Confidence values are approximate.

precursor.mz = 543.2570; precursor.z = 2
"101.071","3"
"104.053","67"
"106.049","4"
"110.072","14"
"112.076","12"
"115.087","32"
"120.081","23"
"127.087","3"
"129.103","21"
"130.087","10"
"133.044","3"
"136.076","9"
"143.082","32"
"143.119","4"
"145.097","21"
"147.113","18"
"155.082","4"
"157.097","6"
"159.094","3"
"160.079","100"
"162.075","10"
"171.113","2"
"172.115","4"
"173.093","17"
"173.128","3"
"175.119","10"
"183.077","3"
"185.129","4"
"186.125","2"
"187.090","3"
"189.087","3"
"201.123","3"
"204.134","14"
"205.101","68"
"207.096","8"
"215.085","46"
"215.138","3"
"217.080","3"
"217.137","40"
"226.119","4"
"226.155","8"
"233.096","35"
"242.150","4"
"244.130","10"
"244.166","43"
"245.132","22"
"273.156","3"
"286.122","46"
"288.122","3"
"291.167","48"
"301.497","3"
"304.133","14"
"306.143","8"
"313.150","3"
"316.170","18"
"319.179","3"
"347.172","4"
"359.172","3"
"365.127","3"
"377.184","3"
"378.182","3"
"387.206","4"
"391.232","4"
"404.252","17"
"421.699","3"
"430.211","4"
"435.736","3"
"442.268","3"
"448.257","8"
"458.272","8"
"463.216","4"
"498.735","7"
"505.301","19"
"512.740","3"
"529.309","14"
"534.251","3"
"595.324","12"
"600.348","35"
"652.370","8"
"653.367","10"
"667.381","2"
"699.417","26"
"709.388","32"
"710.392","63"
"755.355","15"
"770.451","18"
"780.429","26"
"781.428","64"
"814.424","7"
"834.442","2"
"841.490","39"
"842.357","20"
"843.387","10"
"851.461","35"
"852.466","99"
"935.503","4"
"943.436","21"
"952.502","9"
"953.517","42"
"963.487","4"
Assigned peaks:
ion	m/z
y1 +K	147.113
y2 +P	244.166
y3 +F	391.232
y4 +G	448.257
y5 +F	595.324
y6 +C[Carbamidomethyl]	755.355
y6++	378.182
y7++ +S	421.699
y8 +T	943.436
b2 +AA	143.082
b3 +T	244.130
b8	842.357
y1-H2O	129.103
y1-NH3	130.087
y2-H2O	226.155
y8-H2O++	463.216
y9-H2O++	498.735
b3-H2O	226.119
b4-H2O	313.150
a2	115.087
precursor-H2O++	534.251
Imm-F	120.081
Imm-C(cam)	133.044
Sequences that fit:
* AATSC[Carbamidomethyl]FGFPK, near certain, 99%
Modifications: carbamidomethylation on C5 | Chemical formula: C49H72N12O14S | Precursor error: -1.6 ppm | Explained intensity: 19% | Backbone bonds with an ion: 8 of 9 | Precursor neutral mass: 1084.499 Da | Stretches of unproven order: none

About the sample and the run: Recorded for this sample: organism: Gallus gallus; fraction: high-pH fraction 7. The sample was digested using trypsin. Instrument: Q Exactive; fragmentation: HCD.